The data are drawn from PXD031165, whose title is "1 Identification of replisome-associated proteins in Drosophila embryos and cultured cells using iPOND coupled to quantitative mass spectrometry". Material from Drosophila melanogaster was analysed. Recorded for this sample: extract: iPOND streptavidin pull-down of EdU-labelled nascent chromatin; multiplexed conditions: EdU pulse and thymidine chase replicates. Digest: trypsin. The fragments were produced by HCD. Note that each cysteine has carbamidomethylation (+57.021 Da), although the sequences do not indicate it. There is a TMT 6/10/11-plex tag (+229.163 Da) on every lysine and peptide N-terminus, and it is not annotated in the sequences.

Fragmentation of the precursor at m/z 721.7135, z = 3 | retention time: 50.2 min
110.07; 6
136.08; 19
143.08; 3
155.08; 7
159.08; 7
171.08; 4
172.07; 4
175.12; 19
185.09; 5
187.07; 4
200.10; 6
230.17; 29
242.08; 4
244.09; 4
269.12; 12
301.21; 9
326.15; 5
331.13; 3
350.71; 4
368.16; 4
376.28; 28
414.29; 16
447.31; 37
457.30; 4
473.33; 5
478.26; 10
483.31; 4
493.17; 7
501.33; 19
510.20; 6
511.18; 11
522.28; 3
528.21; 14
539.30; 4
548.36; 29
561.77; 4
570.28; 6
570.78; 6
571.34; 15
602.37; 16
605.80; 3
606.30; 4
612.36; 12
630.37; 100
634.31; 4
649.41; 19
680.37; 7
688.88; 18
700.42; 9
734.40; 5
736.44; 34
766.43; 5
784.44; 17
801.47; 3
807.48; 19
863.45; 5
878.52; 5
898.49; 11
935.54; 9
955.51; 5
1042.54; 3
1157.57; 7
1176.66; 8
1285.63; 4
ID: ALSEPGNGSDAGAASTTAK (prob. 99%)
PTMs: only the fixed ones | Formula: C84[13C]8H153N23[15N]2O34 | Theoretical neutral mass: 2162.1221 Da | Mass error: -1.6 ppm | Bonds covered: 17 of 18 | Order taken from the database: P5-G6
Fragment assignments:
376.28 y1 +K
447.31 y2 +A
548.36 y3 +T
649.41 y4 +T
736.44 y5 +S
807.48 y6 +A
878.52 y7 +A
935.54 y8 +G
301.21 b1 +A
414.29 b2 +L
501.33 b3 +S
630.37 b4 +E
784.44 b6 +PG
898.49 b7 +N
955.51 b8 +G
1042.54 b9 +S
1157.57 b10 +D
1285.63 b12 +AG
483.31 b3-H2O
612.36 b4-H2O
766.43 b6-H2O
473.33 a3
602.37 a4
143.08 int AA
155.08 int PG
159.08 int AS
172.07 int GN
187.07 int DA
200.10 int AGA
244.09 int DAG
269.12 int PGN
326.15 int PGNG
331.13 int GSDA
528.21 int PGNGSD
230.17 tag ion